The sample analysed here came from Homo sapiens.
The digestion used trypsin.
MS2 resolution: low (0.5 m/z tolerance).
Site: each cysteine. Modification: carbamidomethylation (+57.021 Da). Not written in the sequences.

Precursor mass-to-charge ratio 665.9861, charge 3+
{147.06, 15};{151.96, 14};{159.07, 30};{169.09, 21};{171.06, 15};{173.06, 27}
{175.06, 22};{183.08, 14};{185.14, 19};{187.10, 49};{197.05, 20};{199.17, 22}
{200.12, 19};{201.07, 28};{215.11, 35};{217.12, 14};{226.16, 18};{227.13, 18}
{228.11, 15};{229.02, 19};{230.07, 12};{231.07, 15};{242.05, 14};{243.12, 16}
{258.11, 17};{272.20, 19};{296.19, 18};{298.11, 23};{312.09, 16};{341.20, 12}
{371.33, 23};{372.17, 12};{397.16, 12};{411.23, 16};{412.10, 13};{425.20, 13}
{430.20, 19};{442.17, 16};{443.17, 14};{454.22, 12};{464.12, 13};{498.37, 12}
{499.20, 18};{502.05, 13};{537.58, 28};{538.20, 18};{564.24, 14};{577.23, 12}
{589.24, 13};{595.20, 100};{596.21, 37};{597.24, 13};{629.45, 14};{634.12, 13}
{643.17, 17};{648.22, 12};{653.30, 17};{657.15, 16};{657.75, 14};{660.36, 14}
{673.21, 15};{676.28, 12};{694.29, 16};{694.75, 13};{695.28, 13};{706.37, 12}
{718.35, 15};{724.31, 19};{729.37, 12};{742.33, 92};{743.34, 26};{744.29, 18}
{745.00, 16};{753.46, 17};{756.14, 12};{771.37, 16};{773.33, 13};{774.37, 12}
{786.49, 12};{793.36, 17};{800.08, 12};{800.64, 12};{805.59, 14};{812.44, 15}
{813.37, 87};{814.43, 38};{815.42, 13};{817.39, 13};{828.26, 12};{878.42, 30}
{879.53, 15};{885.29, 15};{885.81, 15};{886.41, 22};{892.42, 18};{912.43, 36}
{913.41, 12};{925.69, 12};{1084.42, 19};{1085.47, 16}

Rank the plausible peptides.
ITVQGPGACAEVAFPCYR
Confidence: 99%

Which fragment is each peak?
- 175.06: y1
- 187.10: a2
- 197.05: b2-H2O
- 215.11: b2
- 296.19: b3-H2O
- 425.20: b4-NH3
- 442.17: b4
- 499.20: b5
- 577.23: y4-H2O
- 595.20: y4
- 653.30: b7
- 706.37: b8-H2O
- 724.31: b8 or y5-H2O
- 742.33: y5
- 743.34: y5 iso1
- 813.37: y6
- 814.43: y6 iso1
- 912.43: y7
- 913.41: y7 iso1
- 1084.42: b11
- 1085.47: b11 iso1